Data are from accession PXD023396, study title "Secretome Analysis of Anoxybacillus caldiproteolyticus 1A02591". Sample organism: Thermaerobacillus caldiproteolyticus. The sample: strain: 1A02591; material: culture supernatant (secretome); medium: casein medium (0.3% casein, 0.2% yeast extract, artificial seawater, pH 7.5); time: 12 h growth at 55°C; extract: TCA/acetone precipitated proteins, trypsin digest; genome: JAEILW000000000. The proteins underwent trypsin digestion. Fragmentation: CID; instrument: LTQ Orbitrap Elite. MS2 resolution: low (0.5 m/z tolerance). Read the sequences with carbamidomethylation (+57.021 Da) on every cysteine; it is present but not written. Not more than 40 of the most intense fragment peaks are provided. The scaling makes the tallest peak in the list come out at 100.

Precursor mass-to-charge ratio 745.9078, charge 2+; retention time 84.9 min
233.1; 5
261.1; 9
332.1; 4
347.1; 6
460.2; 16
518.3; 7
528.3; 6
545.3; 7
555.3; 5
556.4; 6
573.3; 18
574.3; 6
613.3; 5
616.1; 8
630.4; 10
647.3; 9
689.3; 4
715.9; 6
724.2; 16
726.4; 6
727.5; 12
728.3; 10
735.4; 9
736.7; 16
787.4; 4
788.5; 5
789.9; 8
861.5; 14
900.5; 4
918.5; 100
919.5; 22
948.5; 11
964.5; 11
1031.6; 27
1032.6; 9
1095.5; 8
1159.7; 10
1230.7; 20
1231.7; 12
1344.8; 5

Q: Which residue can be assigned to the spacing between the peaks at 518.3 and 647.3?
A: The two peaks differ by 129.0; this matches glutamate (E), residue mass 129.0.

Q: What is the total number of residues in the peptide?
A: Its length is 13 residues.

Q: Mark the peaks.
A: {"518.3": "y4", "647.3": "y5", "861.5": "y7", "918.5": "y8", "1031.6": "y9", "1159.7": "y10", "1230.7": "y11", "616.1": "y11++", "689.3": "y12++", "261.1": "b2", "332.1": "b3", "460.2": "b4", "573.3": "b5", "630.4": "b6", "1344.8": "b12", "900.5": "y8-H2O", "555.3": "b5-H2O", "556.4": "b5-NH3", "613.3": "b6-NH3", "726.4": "b7-NH3", "233.1": "a2", "545.3": "a5", "736.7": "parent-H2O++", "574.3": "b5 isotope", "919.5": "y8 isotope", "1032.6": "y9 isotope"}

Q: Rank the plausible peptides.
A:
* IFAQLGITEEELK 0.99